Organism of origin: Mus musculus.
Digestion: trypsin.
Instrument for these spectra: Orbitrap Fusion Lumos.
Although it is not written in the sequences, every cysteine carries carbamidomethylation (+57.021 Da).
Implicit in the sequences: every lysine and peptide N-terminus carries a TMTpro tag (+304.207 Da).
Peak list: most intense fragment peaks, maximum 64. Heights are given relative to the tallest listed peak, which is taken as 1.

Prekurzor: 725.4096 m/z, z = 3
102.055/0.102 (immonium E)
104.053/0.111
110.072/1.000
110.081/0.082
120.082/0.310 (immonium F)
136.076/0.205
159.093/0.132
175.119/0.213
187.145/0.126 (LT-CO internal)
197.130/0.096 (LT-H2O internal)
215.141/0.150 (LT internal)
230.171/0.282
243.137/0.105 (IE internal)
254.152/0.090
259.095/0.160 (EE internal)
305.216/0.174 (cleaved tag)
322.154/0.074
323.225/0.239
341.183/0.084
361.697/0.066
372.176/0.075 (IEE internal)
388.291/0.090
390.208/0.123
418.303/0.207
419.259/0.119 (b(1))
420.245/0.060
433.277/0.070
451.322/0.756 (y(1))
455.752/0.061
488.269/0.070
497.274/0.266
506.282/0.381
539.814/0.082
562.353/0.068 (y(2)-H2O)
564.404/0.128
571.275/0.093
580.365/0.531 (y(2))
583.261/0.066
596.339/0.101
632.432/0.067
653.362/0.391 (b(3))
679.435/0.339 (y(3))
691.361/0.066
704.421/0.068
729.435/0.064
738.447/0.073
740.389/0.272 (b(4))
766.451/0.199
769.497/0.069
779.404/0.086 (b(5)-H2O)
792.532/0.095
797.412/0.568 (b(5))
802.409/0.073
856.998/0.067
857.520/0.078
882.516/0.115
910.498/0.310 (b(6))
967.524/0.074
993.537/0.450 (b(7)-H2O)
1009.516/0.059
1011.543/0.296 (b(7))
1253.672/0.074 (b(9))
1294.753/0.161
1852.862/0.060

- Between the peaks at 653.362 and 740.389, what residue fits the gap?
  The step is 87.027; serine (S) has residue mass 87.032 and matches it.

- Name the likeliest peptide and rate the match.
  NSFSGLTIEEIVEK
Probability: 90%
Alternative assignments: none close

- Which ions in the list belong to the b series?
  b1, b3, b4, b5, b6, b7 and b9.

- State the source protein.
  E3 ubiquitin-protein ligase TTC3 (Ttc3, O88196), residues 1853 to 1866.

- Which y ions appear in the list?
  y1, y2 and y3.

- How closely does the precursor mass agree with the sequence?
  The deviation from the calculated m/z of 725.4115 is -2.7 ppm.